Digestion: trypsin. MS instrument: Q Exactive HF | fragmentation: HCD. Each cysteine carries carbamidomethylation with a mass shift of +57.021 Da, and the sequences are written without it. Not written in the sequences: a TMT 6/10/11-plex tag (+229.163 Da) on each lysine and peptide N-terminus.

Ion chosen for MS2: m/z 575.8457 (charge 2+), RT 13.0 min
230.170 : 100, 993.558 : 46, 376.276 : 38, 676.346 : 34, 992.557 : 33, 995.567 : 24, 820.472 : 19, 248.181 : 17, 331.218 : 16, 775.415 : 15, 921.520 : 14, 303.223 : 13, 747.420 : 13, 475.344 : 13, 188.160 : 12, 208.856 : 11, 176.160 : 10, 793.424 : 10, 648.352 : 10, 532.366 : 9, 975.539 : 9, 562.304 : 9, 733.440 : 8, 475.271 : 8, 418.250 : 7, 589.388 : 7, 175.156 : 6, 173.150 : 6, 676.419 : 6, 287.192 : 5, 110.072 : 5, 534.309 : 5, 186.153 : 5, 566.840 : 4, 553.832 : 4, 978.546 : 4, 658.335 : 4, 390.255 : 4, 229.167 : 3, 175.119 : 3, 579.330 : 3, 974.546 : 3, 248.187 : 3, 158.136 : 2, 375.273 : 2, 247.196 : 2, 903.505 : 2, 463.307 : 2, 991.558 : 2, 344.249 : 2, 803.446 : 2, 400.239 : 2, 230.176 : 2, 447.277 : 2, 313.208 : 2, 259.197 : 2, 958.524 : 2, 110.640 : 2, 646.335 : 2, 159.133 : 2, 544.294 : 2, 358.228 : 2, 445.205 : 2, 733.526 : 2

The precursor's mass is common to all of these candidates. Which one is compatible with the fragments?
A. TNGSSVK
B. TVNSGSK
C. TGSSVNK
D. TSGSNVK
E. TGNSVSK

D, i.e. TSGSNVK. b and y ions matched to peaks: 6 for A, 5 for B, 8 for C, 12 for D and 5 for E.

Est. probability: 0.99
Identified fragments:
230.170  intact tag
303.223  a1
331.218  b1
376.276  y1
390.255  a2
400.239  b2-H2O
418.250  b2
447.277  a3
475.271  b3
475.344  y2
534.309  a4
544.294  b4-H2O
562.304  b4
566.840  p-H2O++
589.388  y3
648.352  a5
658.335  b5-H2O
676.346  b5
676.419  y4
733.440  y5
747.420  a6
775.415  b6
803.446  y6-NH3
820.472  y6